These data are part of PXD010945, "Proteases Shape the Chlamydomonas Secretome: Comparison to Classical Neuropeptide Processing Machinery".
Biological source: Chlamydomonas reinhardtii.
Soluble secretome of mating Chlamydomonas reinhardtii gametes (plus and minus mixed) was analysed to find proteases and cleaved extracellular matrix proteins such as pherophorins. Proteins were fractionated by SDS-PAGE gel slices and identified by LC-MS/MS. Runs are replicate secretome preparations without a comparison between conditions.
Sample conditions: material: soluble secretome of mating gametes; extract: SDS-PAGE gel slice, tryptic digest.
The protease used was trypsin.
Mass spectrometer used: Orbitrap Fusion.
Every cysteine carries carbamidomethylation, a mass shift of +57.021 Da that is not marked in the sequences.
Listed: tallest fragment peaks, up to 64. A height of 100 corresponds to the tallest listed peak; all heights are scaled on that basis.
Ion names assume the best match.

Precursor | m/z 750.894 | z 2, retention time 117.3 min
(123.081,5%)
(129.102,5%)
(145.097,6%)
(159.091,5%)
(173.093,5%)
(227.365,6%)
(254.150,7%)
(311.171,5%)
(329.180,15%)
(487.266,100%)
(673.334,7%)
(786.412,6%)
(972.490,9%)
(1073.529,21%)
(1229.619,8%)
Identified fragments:
487.266: y_4
1073.529: y_9
329.180: b_4
972.490: y_8
1229.619: y_11
673.334: y_6
254.150: b_3-H2O
145.097: a_2
786.412: y_7
311.171: b_4-H2O
129.102: y_1-H2O
173.093: b_2
159.091: W immonium
Shortlist:
#1 ATVGVTWLADPGWK - 99%
PTMs: none; Molecular formula: C71H105N17O19; Monoisotopic mass: 1499.7773 Da; Backbone bonds with an ion: 8 of 13; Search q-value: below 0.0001; Residues the ladder does not order: A1-T2, A9-D10, P11-K14